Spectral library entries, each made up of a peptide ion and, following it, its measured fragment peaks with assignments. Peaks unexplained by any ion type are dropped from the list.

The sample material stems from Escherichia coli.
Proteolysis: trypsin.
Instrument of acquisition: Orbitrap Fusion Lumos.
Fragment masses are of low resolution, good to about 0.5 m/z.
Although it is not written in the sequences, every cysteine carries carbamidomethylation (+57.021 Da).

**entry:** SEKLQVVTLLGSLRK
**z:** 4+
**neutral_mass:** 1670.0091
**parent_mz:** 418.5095
173.10 = 16% = b3^2
217.11 = 16% = b2
286.16 = 17% = y2-17
416.33 = 15% = y3
440.30 = 28% = b4-18
458.16 = 13% = b4
503.29 = 25% = y4
543.27 = 15% = y10^2 or y5-17
560.30 = 100% = y5
561.34 = 29% = y5 13C
673.40 = 73% = y6
674.36 = 36% = y6 13C
786.46 = 15% = y7
Est. probability: 0.99

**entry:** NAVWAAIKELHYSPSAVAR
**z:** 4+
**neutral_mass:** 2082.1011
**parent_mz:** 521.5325
158.12 = 70% = a2
159.09 = 77% = Imm-W
173.14 = 35% = y3^2
175.10 = 99% = y1
186.13 = 48% = b2
246.09 = 42% = y2
267.10 = 33% = b3-18
301.14 = 53% = y6^2
328.16 = 38% = y3-17
330.13 = 100% = y9^3
416.12 = 36% = y4
494.20 = 34% = y9^2
503.19 = 33% = y5
600.28 = 81% = y6
687.25 = 46% = y7
Est. probability: 0.99